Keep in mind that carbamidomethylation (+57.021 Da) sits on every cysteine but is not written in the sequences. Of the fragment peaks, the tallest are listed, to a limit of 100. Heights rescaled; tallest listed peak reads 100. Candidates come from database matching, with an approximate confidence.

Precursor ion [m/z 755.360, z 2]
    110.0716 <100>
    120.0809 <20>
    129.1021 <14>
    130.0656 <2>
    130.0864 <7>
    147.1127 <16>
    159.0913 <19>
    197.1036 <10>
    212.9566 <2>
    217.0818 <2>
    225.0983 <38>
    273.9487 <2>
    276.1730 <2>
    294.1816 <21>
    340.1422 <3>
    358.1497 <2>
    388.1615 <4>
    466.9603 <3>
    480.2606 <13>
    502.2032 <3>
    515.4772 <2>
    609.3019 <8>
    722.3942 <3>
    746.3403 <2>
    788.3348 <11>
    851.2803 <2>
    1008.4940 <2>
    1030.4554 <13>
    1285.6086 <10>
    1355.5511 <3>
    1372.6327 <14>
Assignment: HSYNSAQIEWFK - 99%
Molecular formula: C70H96N18O20
Monoisotopic mass: 1508.7048 Da
Explained intensity: 88%
Backbone bonds with an ion: 8 of 11
Protein match: Aconitate hydratase (aco, A0A060HP07)
Protein positions: 739-750
Protein's organism: Nitrososphaera viennensis
Residues the ladder does not order: H1-S2, S5-Q7
Interpreted peaks: [(110.0716, "immonium H"), (120.0809, "immonium F"), (129.1021, "y1-H2O"), (130.0864, "y1-NH3"), (147.1127, "y1"), (159.0913, "immonium W"), (197.1036, "a2"), (225.0983, "b2"), (276.1730, "y2-H2O"), (294.1816, "y2"), (388.1615, "b3"), (480.2606, "y3"), (502.2032, "b4"), (609.3019, "y4"), (722.3942, "y5"), (788.3348, "b7"), (1030.4554, "b9"), (1285.6086, "y10")]

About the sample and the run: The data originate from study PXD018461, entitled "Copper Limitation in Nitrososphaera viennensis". Taxonomy: Nitrososphaera viennensis EN76. Sample conditions: strain: EN76; material: cells; treatment: copper limitation (TETA chelator); time: 13 days; extract: TRIzol protein extract. Proteolysis was carried out with trypsin. Analysis was carried out on Q Exactive Plus. Where isotope peaks gave a fragment's charge, it was converted to its singly charged m/z.